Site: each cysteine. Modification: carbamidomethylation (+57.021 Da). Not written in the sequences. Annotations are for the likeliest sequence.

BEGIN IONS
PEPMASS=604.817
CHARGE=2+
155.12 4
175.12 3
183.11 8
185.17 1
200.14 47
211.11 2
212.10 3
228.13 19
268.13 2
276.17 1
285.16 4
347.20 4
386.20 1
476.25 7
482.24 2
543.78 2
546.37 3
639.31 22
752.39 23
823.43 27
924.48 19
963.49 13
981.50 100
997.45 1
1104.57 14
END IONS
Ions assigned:
- y1, 175.12
- a2, 200.14
- b2-NH3, 211.11
- b2, 228.13
- b3-NH3, 268.13
- y2, 276.17
- b3, 285.16
- y3, 347.20
- b4, 386.20
- y4, 476.25
- y5, 639.31
- y6, 752.39
- y7, 823.43
- y8, 924.48
- y9-H2O, 963.49
- y9, 981.50
Sequence: NLGTALYEATR
Match confidence: 99%
Other possibilities: none
Mods: none
Matched intensity: 89%
Bond coverage: 9 of 10
Species: Trichoplusia ni
Observed mass: 1207.619 Da
Order taken from the database: N1-L2

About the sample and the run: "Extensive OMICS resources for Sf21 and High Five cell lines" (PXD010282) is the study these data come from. Organisms in this study: Spodoptera frugiperda and Trichoplusia ni. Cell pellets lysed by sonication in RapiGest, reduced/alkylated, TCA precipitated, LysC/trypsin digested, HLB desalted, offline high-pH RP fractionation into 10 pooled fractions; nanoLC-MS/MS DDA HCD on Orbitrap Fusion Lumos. Digestion: trypsin. Fragment peaks have been charge-reduced to 1+ wherever their charge could be determined.